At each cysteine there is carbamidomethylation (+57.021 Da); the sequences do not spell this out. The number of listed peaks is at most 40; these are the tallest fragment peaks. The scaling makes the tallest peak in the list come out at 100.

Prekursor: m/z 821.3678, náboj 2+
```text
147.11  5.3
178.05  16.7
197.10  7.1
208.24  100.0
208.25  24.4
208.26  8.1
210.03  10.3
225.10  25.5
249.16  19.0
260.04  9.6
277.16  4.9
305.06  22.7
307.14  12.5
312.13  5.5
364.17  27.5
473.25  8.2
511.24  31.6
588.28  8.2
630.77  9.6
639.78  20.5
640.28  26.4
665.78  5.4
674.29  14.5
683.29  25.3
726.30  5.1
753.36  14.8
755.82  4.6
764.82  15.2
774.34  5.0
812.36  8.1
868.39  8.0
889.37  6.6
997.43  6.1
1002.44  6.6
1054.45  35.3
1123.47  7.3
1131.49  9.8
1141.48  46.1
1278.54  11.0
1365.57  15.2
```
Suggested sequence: IYSHSGEDIEFGCK, probability 99%
Calculated mass: 1640.7141 Da | Mass error: +4.2 ppm | Bond coverage: 12 of 13 | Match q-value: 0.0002 | Protein match: Complement factor H (Cfh, P06909) | Protein positions: 1194-1207 | Species: Mus musculus | Neutral mass: 1640.721 Da | Order not fixed by the main ion series: S3-H4
Peak labels:
mz,ion
1141.48,y10+
1054.45,y9+
511.24,y4+
364.17,y3+
640.28,y5+
225.10,SH internal
683.29,y12++
639.78,b11++
249.16,a2+
1365.57,y12+
764.82,y13++
753.36,y6+
674.29,y12-H2O++
307.14,y2+
1131.49,b10+
588.28,b5+
812.36,p-H2O++
868.39,y7+
1123.47,y10-H2O+
197.10,SH-CO internal
889.37,b8+
1002.44,b9+
997.43,y8+
312.13,SHS internal
147.11,y1+
774.34,b7+
277.16,b2+
755.82,y13-H2O++

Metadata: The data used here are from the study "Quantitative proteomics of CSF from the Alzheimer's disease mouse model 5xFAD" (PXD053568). The sample material stems from Mus musculus. Sample details: material: cerebrospinal fluid. Digestion: trypsin. The mass spectrometer used was Q Exactive HF, with HCD as the fragmentation method.